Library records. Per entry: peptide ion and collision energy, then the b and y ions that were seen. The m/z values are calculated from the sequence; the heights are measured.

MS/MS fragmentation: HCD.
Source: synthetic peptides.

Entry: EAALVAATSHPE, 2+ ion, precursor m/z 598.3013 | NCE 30
148.060:2.0 = y1
201.087:20.0 = b2
245.113:13.0 = y2
272.124:55.0 = b3
382.172:10.0 = y3
385.208:27.0 = b4
406.201:2.0 = y8(2+)
469.204:9.0 = y4
484.277:8.0 = b5
555.314:3.0 = b6
570.252:17.0 = y5
626.351:1.0 = b7
641.289:34.0 = y6
712.326:100.0 = y7
811.394:63.0 = y8
924.479:16.0 = y9
995.516:10.0 = y10

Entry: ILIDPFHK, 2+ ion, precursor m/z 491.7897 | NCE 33
147.113:7.0 = y1
227.175:38.0 = b2
264.650:1.0 = y4(2+)
284.172:32.0 = y2
378.706:2.0 = y6(2+)
431.240:7.0 = y3
435.248:3.0 = y7(2+)
528.293:100.0 = y4
643.320:27.0 = y5
756.404:58.0 = y6
869.488:28.0 = y7

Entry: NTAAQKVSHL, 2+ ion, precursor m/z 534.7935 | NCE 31
132.102:3.0 = y1
216.098:100.0 = b2
269.161:30.0 = y2
287.135:24.0 = b3
356.193:27.0 = y3
358.172:14.0 = b4
391.730:10.0 = y7(2+)
427.248:60.0 = y8(2+)
455.261:26.0 = y4
469.246:34.0 = b9(2+)
477.772:46.0 = y9(2+)
583.356:26.0 = y5
614.326:9.0 = b6
711.415:24.0 = y6
713.394:11.0 = b7
782.452:66.0 = y7
800.426:10.0 = b8
853.489:69.0 = y8